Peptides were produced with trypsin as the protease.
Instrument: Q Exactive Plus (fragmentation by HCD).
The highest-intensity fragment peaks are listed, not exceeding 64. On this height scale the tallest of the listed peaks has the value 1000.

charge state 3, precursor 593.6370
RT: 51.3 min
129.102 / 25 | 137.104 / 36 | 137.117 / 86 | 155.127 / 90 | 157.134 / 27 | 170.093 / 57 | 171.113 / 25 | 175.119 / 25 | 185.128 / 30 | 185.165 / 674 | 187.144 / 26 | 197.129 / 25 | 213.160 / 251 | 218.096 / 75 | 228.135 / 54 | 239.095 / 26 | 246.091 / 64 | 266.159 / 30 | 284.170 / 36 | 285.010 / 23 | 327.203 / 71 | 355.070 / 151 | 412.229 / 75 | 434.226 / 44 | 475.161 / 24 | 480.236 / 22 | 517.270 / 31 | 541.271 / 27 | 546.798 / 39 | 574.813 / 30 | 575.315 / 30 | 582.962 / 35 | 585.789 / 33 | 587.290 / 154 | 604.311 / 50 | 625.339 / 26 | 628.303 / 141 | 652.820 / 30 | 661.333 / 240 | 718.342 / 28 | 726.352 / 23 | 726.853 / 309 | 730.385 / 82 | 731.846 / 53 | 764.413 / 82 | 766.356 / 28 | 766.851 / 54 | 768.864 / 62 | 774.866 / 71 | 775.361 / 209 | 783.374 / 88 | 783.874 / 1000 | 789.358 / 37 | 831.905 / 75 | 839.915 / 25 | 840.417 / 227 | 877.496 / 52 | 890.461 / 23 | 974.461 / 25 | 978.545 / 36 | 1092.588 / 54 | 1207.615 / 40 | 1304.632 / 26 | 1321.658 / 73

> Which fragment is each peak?
* 155.127 = y1+
* 284.170 = y2+
* 412.229 = y4+
* 541.271 = y5+
* 628.303 = y6+
* 764.413 = y7+
* 877.496 = y8+
* 978.545 = y9+
* 1092.588 = y10+
* 546.798 = y10++
* 1207.615 = y11+
* 604.311 = y11++
* 1321.658 = y12+
* 661.333 = y12++
* 726.853 = y13++
* 783.874 = y14++
* 840.417 = y15++
* 213.160 = b2+
* 327.203 = b3+
* 137.117 = y1-H2O+
* 266.159 = y2-H2O+
* 1304.632 = y12-NH3+
* 652.820 = y12-NH3++
* 718.342 = y13-NH3++
* 774.866 = y14-H2O++
* 775.361 = y14-NH3++
* 831.905 = y15-NH3++
* 185.165 = a2+
* 218.096 = int. NM-CO
* 228.135 = int. LN
* 246.091 = int. NM
* 475.161 = int. NMND

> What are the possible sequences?
VLNMNDNTLK[+8.0142]SEGAEK[+8.0142]
Posterior probability: 99%

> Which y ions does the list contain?
y1, y2, y4, y5, y6, y7, y8, y9, y10, y11, y12, y13, y14 and y15.

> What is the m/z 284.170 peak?
m/z 284.170 is identified as y2+, representing the last 2 residues (EK), charge 1+.